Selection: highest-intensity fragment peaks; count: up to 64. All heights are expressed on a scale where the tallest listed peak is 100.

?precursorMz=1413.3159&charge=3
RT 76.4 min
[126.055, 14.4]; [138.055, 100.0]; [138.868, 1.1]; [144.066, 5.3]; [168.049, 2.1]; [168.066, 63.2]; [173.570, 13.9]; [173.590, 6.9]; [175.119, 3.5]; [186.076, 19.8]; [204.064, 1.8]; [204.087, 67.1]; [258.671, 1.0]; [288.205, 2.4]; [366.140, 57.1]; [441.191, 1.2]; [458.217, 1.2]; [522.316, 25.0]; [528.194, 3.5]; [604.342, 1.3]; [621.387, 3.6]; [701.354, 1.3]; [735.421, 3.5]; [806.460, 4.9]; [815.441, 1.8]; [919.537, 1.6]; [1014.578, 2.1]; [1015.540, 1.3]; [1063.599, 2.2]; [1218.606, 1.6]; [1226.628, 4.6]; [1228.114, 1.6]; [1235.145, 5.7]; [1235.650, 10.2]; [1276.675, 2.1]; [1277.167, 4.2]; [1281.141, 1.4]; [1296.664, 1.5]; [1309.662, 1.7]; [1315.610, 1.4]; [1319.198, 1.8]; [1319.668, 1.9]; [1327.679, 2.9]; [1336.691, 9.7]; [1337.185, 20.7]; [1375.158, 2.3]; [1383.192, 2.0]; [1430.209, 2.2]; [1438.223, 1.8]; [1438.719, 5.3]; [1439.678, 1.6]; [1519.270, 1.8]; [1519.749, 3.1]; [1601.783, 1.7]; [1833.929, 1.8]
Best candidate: LGLSFNSITVMENGSLANVPHLR, glycosylated (about 1769 Da of glycan, composition uncertain) 0.90
Precursor neutral mass: 4236.926 Da
Peaks accounted for:
138.055	ox HexNAc fragment
204.087	ox HexNAc
168.066	ox HexNAc-2H2O
366.140	ox HexHexNAc
522.316	y4
1337.185	Y1^2+ M+1
186.076	ox HexNAc-H2O
1235.650	Y0^2+ M+1
1336.691	Y1^2+
1235.145	Y0^2+
1438.719	Y2^2+ M+1
144.066	ox HexNAc fragment
806.460	y7
621.387	y5
528.194	ox Hex2HexNAc
735.421	y6
175.119	y1
1519.749	y14-NH3
288.205	y2
1063.599	y10
1014.578	b10-H2O
1438.223	Y2^2+
815.441	b8-NH3
1519.270	Y3^2+
919.537	y8
701.354	b7-H2O
1015.540	b10-NH3

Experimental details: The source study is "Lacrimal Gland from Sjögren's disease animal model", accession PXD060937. This one is from Mus musculus. Sample conditions: material: lacrimal gland; strain: NOR/LtJ (NOD-derived); health: Sjögren's disease model (dry eye); time: 38 weeks of age; extract: urea lysate, S-Trap tryptic digest. The protease here was trypsin. Recorded with HCD fragmentation (instrument: Orbitrap Fusion ETD).